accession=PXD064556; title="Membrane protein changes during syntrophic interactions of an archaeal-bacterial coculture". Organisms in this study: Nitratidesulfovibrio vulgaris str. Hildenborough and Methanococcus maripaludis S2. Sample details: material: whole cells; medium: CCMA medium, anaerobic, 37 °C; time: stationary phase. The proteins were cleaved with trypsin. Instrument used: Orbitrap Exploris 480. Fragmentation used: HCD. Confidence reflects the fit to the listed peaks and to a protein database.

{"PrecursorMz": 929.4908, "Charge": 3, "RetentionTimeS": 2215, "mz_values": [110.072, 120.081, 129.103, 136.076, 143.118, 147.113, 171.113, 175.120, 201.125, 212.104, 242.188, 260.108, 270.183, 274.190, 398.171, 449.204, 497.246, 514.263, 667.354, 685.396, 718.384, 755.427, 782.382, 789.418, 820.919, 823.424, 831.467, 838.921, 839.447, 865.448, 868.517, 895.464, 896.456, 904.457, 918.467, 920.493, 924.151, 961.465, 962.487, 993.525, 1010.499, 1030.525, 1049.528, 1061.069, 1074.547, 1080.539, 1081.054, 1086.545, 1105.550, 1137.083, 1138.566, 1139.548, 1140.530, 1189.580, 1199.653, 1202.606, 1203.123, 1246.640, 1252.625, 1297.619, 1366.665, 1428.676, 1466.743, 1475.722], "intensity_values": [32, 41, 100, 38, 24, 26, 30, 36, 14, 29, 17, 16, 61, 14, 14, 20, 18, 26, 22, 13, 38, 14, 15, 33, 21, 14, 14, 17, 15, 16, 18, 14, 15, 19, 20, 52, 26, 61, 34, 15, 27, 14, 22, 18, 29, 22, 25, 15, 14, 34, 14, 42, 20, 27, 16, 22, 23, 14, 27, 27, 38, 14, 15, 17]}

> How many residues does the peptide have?
Number of residues: 24.

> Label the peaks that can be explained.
{"147.11": "y1 +K", "667.35": "y5", "782.38": "y6 +D", "895.46": "y7 +L", "1010.50": "y8 +D", "1139.55": "y9 +E", "1252.63": "y10 +L", "1366.67": "y11 +N", "838.92": "y14++ +PNV", "1081.05": "y18++", "1138.57": "y19++ +D", "1202.61": "y20++ +K", "171.11": "b2 +GI", "270.18": "b3 +V", "755.43": "b7", "868.52": "b8 +I", "129.10": "y1-H2O", "143.12": "a2", "242.19": "a3", "120.08": "imm F"}

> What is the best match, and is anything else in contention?
GIVIKDEIKNPNVNLEDLDFEMLK
Match probability: 0.90
Could also be: none
Probable second peptide in the scan: DLYGYSDNVITQVASGR [z=2] - y1 175.12, b4 449.20, y7 718.38, b10 1140.53, y12 1246.64